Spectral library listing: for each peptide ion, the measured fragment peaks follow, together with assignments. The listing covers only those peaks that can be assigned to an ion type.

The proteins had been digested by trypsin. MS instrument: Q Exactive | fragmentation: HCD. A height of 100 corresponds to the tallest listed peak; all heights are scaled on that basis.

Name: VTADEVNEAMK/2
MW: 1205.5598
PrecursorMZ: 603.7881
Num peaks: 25
84.0448 13 imm E-H2O
84.0812 36 imm K-NH3
102.0553 10 imm E
129.1023 64 y(1)-H2O
130.0863 21 y(1)-NH3
145.0970 32 int. TA-CO
147.1127 41 y(1)
173.0920 20 int. TA
173.1283 100 a(2)
183.1127 56 b(2)-H2O
187.0712 14 int. AD
201.1232 70 b(2)
244.0925 12 int. NE
244.1653 16 a(3)
245.0766 10 int. DE
254.1496 15 b(3)-H2O
278.1533 12 y(2)
315.1292 11 int. NEA
316.1138 10 int. ADE
349.1900 16 y(3)
592.2748 22 y(5)
691.3431 17 y(6)
820.3849 16 y(7)
935.4130 23 y(8)
1006.4506 32 y(9)
P(correct): 0.99

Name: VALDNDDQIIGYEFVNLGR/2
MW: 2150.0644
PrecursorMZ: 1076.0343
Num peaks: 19
157.1333 9 int. AL-CO
158.0920 12 y(1)-NH3
171.1124 49 b(2)
175.1188 49 y(1)
185.1282 27 int. AL
228.1338 12 int. NL
232.1401 28 y(2)
244.0927 13 int. DQ
345.1040 9 int. DND
345.2240 21 y(3)
458.1875 10 int. LDND
459.2658 44 y(4)
558.3361 9 y(5)
705.4014 13 y(6)
834.4426 23 y(7)
1054.5299 100 y(9)
1167.6152 41 y(10)
1168.6194 58 y(10) 13C
1280.7007 10 y(11)
P(correct): 0.90

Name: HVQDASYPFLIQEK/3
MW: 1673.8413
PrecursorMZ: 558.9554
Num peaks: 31
120.0808 21 imm F
129.1022 19 y(1)-H2O
130.0863 7 y(1)-NH3
136.0756 100 imm Y
147.1126 11 y(1)
159.0763 6 int. AS
209.1395 15 a(2)
217.1333 27 int. PF-CO
237.1343 23 b(2)
242.1493 6 int. IQ
245.1282 25 int. PF
258.1082 6 int. QE
258.1448 10 y(2)-H2O
261.1592 6 int. FL
276.1552 7 y(2)
347.1822 10 b(3)-H2O
358.2120 20 int. PFL
386.2024 13 y(3)-H2O
387.1859 15 y(3)-NH3
404.2135 11 y(3)
437.7550 16 y(7)^2+
480.2198 15 b(4)
517.2983 20 y(4)
551.2564 11 b(5)
620.2780 37 b(6)-H2O
630.3813 24 y(5)
638.2885 20 b(6)
777.4492 20 y(6)
783.3400 9 b(7)-H2O
801.3511 10 b(7)
874.5020 25 y(7)
P(correct): 0.99

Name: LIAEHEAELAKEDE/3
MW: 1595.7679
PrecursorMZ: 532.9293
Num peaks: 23
110.0715 29 imm H
148.0603 10 y(1)
199.1803 100 a(2)
200.1391 15 int. AK
201.0867 7 int. AE
227.1751 16 b(2)
245.0762 6 y(2)-H2O
249.0981 12 int. EH-H2O
263.0871 8 y(2)
267.1084 23 int. EH
314.1712 6 int. IAE
320.1351 14 int. AEH-H2O
338.1454 30 int. AEH
467.1879 25 int. AEHE
520.2247 23 y(4)
585.7667 22 y(10)^2+
591.2614 17 y(5)
685.8069 16 y(12)^2+
686.3069 19 y(12)^2+ 13C
704.3434 6 y(6)
893.4338 6 b(8)
904.4230 12 y(8)
1033.4667 8 y(9)
P(correct): 0.99

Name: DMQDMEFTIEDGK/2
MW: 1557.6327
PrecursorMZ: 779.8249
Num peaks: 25
120.0809 30 imm F
129.1023 28 y(1)-H2O
130.0863 12 y(1)-NH3
147.1126 17 y(1)
186.1237 9 y(2)-H2O
204.1341 49 y(2)
215.1388 16 int. TI
216.0978 9 int. QD-CO
219.0796 100 a(2)
244.0926 40 int. QD
247.0745 36 b(2)
261.0900 14 int. ME
319.1608 46 y(3)
358.1064 13 b(3)-NH3
375.1328 22 b(3)
430.1930 23 y(4)-H2O
448.2032 45 y(4)
490.1599 21 b(4)
561.2870 25 y(5)
647.7854 13 y(11)-H2O^2+
662.3347 38 y(6)
809.4029 40 y(7)
938.4451 28 y(8)
1069.4866 21 y(9)
1184.5125 26 y(10)
P(correct): 0.99

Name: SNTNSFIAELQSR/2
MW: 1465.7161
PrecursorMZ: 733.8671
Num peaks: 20
101.0713 13 imm Q
102.0553 10 imm E
120.0809 79 imm F
175.1188 39 y(1)
185.0555 14 b(2)-NH3
198.0873 11 int. NT-H2O
202.0820 58 b(2)
216.0978 28 int. NT
242.1495 18 int. LQ
262.1508 21 y(2)
285.1190 23 b(3)-H2O
303.1293 21 b(3)
390.2088 15 y(3)
503.2934 35 y(4)
632.3354 29 y(5)
703.3723 100 y(6)
816.4562 68 y(7)
963.5248 37 y(8)
1050.5581 30 y(9)
1164.5992 14 y(10)
P(correct): 0.99